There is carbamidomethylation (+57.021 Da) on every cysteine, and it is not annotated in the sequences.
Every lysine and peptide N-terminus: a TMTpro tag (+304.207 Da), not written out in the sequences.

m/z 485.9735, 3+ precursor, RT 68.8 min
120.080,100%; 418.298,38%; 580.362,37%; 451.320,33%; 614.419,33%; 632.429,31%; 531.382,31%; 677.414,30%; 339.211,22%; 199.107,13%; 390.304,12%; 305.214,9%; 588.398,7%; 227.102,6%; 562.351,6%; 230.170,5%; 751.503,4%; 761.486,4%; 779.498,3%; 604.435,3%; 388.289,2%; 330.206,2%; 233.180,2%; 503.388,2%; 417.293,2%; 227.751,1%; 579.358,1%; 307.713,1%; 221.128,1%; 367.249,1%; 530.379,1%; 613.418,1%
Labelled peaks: 451.32 = y1 +K | 580.36 = y2 +E | 677.41 = y3 +P | 339.21 = y3++ | 418.30 = b1 +I | 531.38 = b2 +L | 632.43 = b3 +T | 779.50 = b4 +F | 562.35 = y2-H2O | 330.21 = y3-H2O++ | 614.42 = b3-H2O | 761.49 = b4-H2O | 390.30 = a1 | 503.39 = a2 | 604.44 = a3 | 751.50 = a4 | 199.11 = internal-PE-CO | 227.10 = internal-PE | 120.08 = imm(F) | 305.21 = cleaved tag
Sequence: ILTFPEK
P(correct): 99%
Alternative assignments: none
PTMs: only the fixed ones
Theoretical neutral mass: 1454.8994 Da
Explained intensity: 94%
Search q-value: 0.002
Neutral mass: 1454.899 Da

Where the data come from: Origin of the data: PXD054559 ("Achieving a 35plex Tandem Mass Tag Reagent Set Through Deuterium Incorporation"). This sample is of Homo sapiens origin. Conditions of this sample: material: cells. The sample was digested using trypsin. Fragmentation method: HCD.